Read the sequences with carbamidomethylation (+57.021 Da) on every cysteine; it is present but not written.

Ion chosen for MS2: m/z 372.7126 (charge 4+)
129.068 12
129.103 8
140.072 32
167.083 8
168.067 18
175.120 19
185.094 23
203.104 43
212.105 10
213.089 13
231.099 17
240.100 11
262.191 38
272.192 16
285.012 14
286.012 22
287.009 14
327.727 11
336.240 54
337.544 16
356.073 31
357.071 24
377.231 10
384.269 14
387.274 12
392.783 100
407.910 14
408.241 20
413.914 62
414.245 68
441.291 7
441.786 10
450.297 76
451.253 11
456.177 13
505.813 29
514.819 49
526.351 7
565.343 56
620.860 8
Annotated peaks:
mz,ion
175.120,y1
203.104,a2
213.089,b2-H2O
231.099,b2
262.191,y6(3+)
272.192,y4(2+)
327.727,y5-NH3(2+)
336.240,y5(2+)
377.231,y9(3+)
384.269,y6-NH3(2+)
387.274,y3
392.783,y6(2+)
441.291,y7-H2O(2+)
441.786,y7-NH3(2+)
450.297,y7(2+)
505.813,y8-H2O(2+)
514.819,y8(2+)
526.351,y4-NH3
565.343,y9(2+)
620.860,y10-NH3(2+)
Proposed peptide: TEQTEDLKRVLR
Confidence: confident
Other contenders: none found
Modified residues: none
Mass error: +7.3 ppm
Share of listed intensity explained: 58%
Order taken from the database: T1-E2, V10-L11

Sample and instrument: Sample origin: Homo sapiens. Digestion was done with trypsin. Spectra were acquired by HCD fragmentation.